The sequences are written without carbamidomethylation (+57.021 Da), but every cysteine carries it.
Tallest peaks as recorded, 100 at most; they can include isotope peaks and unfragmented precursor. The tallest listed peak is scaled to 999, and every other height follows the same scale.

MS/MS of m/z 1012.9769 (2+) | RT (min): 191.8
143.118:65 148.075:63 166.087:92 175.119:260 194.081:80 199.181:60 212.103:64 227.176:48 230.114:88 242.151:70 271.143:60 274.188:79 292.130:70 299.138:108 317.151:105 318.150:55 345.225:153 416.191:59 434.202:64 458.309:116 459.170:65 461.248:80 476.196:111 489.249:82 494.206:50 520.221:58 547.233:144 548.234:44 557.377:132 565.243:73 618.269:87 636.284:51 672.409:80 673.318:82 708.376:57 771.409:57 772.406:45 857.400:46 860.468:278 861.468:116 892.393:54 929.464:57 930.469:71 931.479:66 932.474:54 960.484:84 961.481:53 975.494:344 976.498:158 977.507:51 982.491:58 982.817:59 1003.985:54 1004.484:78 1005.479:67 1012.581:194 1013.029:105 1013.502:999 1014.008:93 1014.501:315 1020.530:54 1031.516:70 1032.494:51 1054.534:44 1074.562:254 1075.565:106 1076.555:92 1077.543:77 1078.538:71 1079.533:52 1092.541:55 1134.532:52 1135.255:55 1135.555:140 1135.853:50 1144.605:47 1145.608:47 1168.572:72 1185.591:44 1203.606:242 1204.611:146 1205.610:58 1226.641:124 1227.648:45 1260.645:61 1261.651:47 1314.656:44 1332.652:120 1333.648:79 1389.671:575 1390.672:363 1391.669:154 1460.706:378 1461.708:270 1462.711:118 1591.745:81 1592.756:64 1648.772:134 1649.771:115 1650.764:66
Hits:
* AASFGMAGEEVDGMDVLAVR [0.99]
Molecular formula: C85H137N23O30S2
Calculated mass: 2023.9343 Da
Precursor mass error: +2.4 ppm
Share of listed intensity explained: 52%
Cleavages seen: 16 of 19
Order not shown by the fragments: A1-S3, G13-M14
Ion assignments:
y(1): 175.12
b(3)-H2O: 212.10
b(3): 230.11
y(2): 274.19
internal SFG: 292.13
y(3): 345.23
b(5)-H2O: 416.19
b(5): 434.20
y(4): 458.31
b(6)-H2O: 547.23
b(6)-H2O M+1: 548.23
y(5): 557.38
b(6): 565.24
b(7)-H2O: 618.27
b(7): 636.28
y(6): 672.41
y(8): 860.47
y(8) M+1: 861.47
y(9): 975.49
y(9) M+1: 976.50
y(9) M+2: 977.51
y(10): 1074.56
y(10) M+1: 1075.57
y(11)-H2O: 1185.59
y(11): 1203.61
y(11) M+1: 1204.61
y(11) M+2: 1205.61
y(12): 1332.65
y(12) M+1: 1333.65
y(13): 1389.67
y(13) M+1: 1390.67
y(13) M+2: 1391.67
y(14): 1460.71
y(14) M+1: 1461.71
y(14) M+2: 1462.71
y(15): 1591.75
y(15) M+1: 1592.76
y(16): 1648.77
y(16) M+1: 1649.77
y(16) M+2: 1650.76

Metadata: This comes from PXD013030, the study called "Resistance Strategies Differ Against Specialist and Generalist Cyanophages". The sample: organism: Synechococcus; treatment: cyanophage infection. Proteins were cut into peptides with trypsin. Recorded with HCD fragmentation (instrument: Q Exactive).